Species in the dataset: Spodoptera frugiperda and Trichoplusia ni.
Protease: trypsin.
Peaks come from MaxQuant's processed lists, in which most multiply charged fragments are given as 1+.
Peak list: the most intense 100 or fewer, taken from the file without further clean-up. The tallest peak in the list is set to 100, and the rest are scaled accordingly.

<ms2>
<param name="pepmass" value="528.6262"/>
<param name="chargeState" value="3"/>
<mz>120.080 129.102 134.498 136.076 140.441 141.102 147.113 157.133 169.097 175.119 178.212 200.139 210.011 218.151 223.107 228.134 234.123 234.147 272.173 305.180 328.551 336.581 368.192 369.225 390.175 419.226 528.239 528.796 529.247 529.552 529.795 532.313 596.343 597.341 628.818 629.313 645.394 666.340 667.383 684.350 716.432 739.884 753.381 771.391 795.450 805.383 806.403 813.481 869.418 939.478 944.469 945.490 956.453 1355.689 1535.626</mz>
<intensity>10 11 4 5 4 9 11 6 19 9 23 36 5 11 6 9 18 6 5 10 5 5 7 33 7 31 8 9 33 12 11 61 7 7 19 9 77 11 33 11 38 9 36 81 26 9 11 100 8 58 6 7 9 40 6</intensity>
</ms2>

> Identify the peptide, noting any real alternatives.
KPLEESSPAILNASK
Chance of being right: 0.99
Other candidates: n/a

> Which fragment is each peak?
y(1) +K = 147.113; y(2) +S = 234.147; y(3) +A = 305.180; y(4) +N = 419.226; y(5) +L = 532.313; y(6) +I = 645.394; y(7) +A = 716.432; y(8) +P = 813.481; b(6) = 684.350; b(7) +S = 771.391; b(9) +PA = 939.478; y(1)-H2O = 129.102; b(6)-H2O = 666.340; b(7)-H2O = 753.381; internal PA-CO = 141.102; internal PA = 169.097; internal LN-CO = 200.139; internal LN = 228.134

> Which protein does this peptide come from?
Rho guanine nucleotide exchange factor 10-like protein isoform X1 (LOC118269092, A0A9R0E510, Spodoptera frugiperda), residues 200 to 214 (not unique: other genes encoding it, 2).

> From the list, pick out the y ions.
y1, y2, y3, y4, y5, y6, y7 and y8.

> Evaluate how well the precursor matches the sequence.
The mass error is +0.1 ppm, as the calculated m/z is 528.6262.

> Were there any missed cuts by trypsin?
None were missed.